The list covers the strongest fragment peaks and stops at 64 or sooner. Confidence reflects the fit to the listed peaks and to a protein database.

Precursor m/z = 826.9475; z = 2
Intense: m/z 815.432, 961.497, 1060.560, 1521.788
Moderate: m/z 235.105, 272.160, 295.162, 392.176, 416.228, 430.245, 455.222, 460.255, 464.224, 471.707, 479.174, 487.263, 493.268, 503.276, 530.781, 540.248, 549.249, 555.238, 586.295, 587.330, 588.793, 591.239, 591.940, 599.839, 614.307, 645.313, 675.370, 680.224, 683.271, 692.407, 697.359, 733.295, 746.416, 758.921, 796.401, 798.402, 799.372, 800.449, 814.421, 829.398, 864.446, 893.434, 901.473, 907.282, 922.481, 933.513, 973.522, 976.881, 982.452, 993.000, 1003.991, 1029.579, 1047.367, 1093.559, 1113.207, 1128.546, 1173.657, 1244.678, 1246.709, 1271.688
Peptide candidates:
- KLEQDTVFVLANYI, near certain, 99%
Mods: none | Chemical formula: C77H121N17O23 | Precursor mass error: -1.0 ppm | Cleavages seen: 8 of 13 | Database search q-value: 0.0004 | Protein's organism: Mus musculus | Cleavage: one end was not made by the enzyme | Residues whose order the peaks leave open: K1-D5, T6-V7
Peak assignments:
* 1060.560 = b(9)
* 961.497 = b(8)
* 1521.788 = b(13)
* 1244.678 = b(11)
* 1173.657 = b(10)
* 814.421 = b(7)
* 530.781 = b(9)^2+
* 587.330 = b(10)^2+
* 295.162 = y(2)
* 392.176 = y(3)-NH3
* 675.370 = y(6)-NH3
* 796.401 = b(7)-H2O
* 692.407 = y(6)
* 614.307 = b(5)
* 697.359 = b(6)-H2O

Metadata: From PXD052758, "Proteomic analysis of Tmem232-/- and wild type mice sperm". Organism of origin: Mus musculus. Experimental condition: material: sperm from caudal epididymis; time: 8 weeks old; multiplexed genotypes: Tmem232 knockout and wild type. Proteins were cut into peptides with trypsin. Recorded on timsTOF Pro. The software merged each recognised isotope cluster into one peak at charge 1.